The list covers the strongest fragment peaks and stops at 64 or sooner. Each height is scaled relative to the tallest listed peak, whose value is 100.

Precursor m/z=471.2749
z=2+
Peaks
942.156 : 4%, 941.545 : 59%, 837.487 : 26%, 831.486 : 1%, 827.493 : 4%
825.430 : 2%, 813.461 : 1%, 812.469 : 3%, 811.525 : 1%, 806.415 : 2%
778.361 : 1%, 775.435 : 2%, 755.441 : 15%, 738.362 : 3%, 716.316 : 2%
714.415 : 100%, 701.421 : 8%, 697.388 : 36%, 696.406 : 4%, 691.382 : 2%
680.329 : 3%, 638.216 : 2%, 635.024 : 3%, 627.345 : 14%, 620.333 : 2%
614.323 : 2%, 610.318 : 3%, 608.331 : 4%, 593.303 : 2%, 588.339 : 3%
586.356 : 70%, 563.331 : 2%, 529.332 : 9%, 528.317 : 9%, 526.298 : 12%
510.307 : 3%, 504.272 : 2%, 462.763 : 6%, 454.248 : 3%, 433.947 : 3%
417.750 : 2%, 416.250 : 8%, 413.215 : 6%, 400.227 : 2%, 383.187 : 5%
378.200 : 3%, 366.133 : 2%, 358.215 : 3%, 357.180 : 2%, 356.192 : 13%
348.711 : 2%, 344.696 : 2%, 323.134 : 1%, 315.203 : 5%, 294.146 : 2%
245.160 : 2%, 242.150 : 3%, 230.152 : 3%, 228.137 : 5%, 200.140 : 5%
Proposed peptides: {"NLQKQPK[+86.0368]": 0.55, "NLQK[+86.0368]QPK": 0.20, "none of these": 0.25}
Labelled peaks under the best match: 586.356 -> y(4), 714.415 -> y(5), 827.493 -> y(6), 228.137 -> b(2), 356.192 -> b(3), 697.388 -> y(5)-NH3, 691.382 -> b(6)-H2O, 200.140 -> a(2), 462.763 -> parent-NH3++, 941.545 -> parent, 242.150 -> internal LQ

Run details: The sample derives from Mus musculus. Proteolysis: trypsin. Mass spectrometer: timsTOF Pro. Peaks come from MaxQuant's processed lists, in which most multiply charged fragments are given as 1+.